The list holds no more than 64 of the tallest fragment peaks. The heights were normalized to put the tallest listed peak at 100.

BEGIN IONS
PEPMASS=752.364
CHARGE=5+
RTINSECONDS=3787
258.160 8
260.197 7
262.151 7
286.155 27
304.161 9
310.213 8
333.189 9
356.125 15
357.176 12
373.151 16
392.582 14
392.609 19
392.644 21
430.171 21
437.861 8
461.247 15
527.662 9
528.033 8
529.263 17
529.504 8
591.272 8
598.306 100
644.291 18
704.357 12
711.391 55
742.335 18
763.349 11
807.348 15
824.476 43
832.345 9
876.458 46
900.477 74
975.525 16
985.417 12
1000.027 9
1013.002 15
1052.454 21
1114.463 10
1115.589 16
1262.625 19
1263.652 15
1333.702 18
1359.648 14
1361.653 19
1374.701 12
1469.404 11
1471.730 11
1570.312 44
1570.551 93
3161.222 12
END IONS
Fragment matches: 333.19: y3+; 461.25: y4+; 598.31: y5+; 711.39: y6+; 824.48: y7+; 1115.59: y9+; 1333.70: y11+; 1013.00: y18++; 529.26: b5+; 644.29: b6+; 807.35: b7+; 1052.45: b10+; 1361.65: b13+; 258.16: y2-H2O+; 310.21: internal-PIV; 373.15: internal-WGE
Proposed peptide: DGKEVDYSTGPIVWGEPGTNGQHAFYQLIHQGTR (fairly confident)
Formula: C167H245N47O53
Monoisotopic mass: 3756.7921 Da
Intensity explained: 38%
Cleavages seen: 13 of 33
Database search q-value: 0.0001
Organism: Schistosoma mansoni
Neutral mass: 3756.784 Da

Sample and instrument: Derived from Schistosoma mansoni. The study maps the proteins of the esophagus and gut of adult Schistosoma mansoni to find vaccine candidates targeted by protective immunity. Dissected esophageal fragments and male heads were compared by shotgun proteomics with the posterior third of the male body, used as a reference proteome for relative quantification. The sample: material: esophageal fragment; time: adult, 45 days after mouse infection. The digest was prepared with trypsin.